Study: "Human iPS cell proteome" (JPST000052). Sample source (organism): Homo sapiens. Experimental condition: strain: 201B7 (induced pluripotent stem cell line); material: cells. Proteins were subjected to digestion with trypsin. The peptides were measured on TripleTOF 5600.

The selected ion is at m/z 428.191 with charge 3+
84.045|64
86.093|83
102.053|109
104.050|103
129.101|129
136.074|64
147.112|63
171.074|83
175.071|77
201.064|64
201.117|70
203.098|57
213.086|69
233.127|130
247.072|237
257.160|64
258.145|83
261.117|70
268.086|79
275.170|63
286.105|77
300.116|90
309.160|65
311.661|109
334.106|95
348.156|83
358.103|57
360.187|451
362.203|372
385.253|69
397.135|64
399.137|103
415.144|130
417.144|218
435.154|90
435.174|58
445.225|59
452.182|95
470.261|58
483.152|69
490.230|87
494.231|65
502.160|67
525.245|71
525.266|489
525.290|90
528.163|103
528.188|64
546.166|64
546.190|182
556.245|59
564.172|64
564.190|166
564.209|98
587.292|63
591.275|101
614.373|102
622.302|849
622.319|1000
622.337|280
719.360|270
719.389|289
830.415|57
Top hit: MDSTEPPYSQK
Estimated probability: 0.99
Close rivals: none
Modifications: none
Formula: C54H83N13O21S
Monoisotopic mass: 1281.5547 Da
Intensity explained: 52%
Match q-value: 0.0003
Measured neutral mass: 1281.551 Da
Stretches of unproven order: M1-D2
Peak assignments:
84.045|64 "immonium E-H2O"
86.093|83 "unassigned"
102.053|109 "immonium E"
104.050|103 "immonium M"
129.101|129 "y(1)-H2O"
136.074|64 "immonium Y"
147.112|63 "y(1)"
171.074|83 "unassigned"
175.071|77 "unassigned"
201.064|64 "unassigned"
201.117|70 "unassigned"
203.098|57 "unassigned"
213.086|69 "unassigned"
233.127|130 "unassigned"
247.072|237 "b(2)"
257.160|64 "y(2)-H2O"
258.145|83 "y(2)-NH3"
261.117|70 "unassigned"
268.086|79 "unassigned"
275.170|63 "y(2)"
286.105|77 "unassigned"
300.116|90 "unassigned"
309.160|65 "unassigned"
311.661|109 "y(5)^2"
334.106|95 "b(3)"
348.156|83 "internal PYS"
358.103|57 "unassigned"
360.187|451 "y(6)^2"
362.203|372 "y(3)"
385.253|69 "unassigned"
397.135|64 "unassigned"
399.137|103 "unassigned"
415.144|130 "unassigned"
417.144|218 "b(4)-H2O"
435.154|90 "b(4)"
435.174|58 "unassigned"
445.225|59 "unassigned"
452.182|95 "unassigned"
470.261|58 "unassigned"
483.152|69 "unassigned"
490.230|87 "unassigned"
494.231|65 "unassigned"
502.160|67 "unassigned"
525.245|71 "unassigned"
525.266|489 "y(4)"
525.290|90 "unassigned"
528.163|103 "unassigned"
528.188|64 "unassigned"
546.166|64 "unassigned"
546.190|182 "b(5)-H2O"
556.245|59 "unassigned"
564.172|64 "unassigned"
564.190|166 "b(5)"
564.209|98 "unassigned"
587.292|63 "unassigned"
591.275|101 "unassigned"
614.373|102 "unassigned"
622.302|849 "unassigned"
622.319|1000 "y(5)"
622.337|280 "unassigned"
719.360|270 "y(6)"
719.389|289 "unassigned"
830.415|57 "y(7)-H2O"